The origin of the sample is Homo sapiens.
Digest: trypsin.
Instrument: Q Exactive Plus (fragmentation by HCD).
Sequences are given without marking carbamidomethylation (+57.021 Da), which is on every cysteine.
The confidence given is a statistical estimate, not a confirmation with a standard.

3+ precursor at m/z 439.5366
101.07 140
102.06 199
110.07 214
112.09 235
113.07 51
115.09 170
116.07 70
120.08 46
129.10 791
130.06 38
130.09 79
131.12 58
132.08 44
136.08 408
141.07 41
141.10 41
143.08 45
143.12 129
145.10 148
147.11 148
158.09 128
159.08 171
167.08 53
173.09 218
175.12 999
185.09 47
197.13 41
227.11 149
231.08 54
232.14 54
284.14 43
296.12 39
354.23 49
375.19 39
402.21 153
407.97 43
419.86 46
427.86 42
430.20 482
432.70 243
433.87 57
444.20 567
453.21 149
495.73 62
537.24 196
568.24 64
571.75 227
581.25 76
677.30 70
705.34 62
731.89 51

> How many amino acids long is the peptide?
A total of 10 residues.

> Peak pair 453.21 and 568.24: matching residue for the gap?
That is a gap of 115.03, so it matches aspartate (D) (residue mass 115.03).

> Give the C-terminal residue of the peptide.
Arginine, written R.

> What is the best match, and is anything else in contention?
SRGEYRDYDR - 0.99

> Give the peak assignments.
175.12 -> y1, 444.20 -> y6++, 430.20 -> b4, 136.08 -> imm(Y), 432.70 -> b7++, 112.09 -> imm(R-NH3), 571.75 -> b9++, 102.06 -> imm(E), 537.24 -> y8++, 402.21 -> a4, 453.21 -> y3, 227.11 -> b2-NH3, 158.09 -> y1-NH3, 568.24 -> y4, 375.19 -> b6++